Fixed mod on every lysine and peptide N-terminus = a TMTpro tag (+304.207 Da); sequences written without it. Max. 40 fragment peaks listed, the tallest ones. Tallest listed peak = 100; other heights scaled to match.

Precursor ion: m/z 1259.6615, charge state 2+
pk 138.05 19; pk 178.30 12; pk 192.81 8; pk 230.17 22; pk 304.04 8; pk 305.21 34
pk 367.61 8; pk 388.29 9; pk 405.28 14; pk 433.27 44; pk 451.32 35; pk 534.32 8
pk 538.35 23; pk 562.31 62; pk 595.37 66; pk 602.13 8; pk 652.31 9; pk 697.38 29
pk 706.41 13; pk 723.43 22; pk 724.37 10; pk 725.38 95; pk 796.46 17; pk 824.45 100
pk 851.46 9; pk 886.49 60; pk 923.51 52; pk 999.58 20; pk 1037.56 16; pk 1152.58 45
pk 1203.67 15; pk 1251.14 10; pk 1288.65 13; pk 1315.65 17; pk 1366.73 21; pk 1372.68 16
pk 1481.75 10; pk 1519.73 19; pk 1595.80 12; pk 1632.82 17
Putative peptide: QEYVVNDYGFIYQGSK
Confidence: secure
Lower-ranked matches: n/a
Modified residues: only the fixed ones; Molecular formula: C104[13C]14H174N22[15N]4O34; Calculated mass: 2517.3037 Da; Precursor error: +1.9 ppm; Share of listed intensity explained: 87%; Backbone bonds with an ion: 15 of 15; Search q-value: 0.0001; Protein match: Protein-glutamine gamma-glutamyltransferase 5 (Tgm5, Q9D7I9); Residues: 163-178; Organism: Mus musculus
Explained peaks: [(305.21, "tag ion"), (405.28, "a1"), (433.27, "b1"), (451.32, "y1"), (534.32, "a2"), (538.35, "y2"), (562.31, "b2"), (595.37, "y3"), (697.38, "a3"), (706.41, "y4-17"), (723.43, "y4"), (725.38, "b3"), (796.46, "a4"), (824.45, "b4"), (886.49, "y5"), (923.51, "b5"), (999.58, "y6"), (1037.56, "b6"), (1152.58, "b7"), (1203.67, "y8"), (1251.14, "p-17^2"), (1315.65, "b8"), (1366.73, "y9"), (1372.68, "b9"), (1481.75, "y10"), (1519.73, "b10"), (1595.80, "y11"), (1632.82, "b11")]

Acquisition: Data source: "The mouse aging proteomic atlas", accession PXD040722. Species sampled: Mus musculus. Recorded for this sample: strain: C57BL/6J; genotype: wild type; mixed in run: ages 6, 15, 24 and 30 months. Cleaved with trypsin. What were the spectra measured on? Orbitrap Fusion Lumos.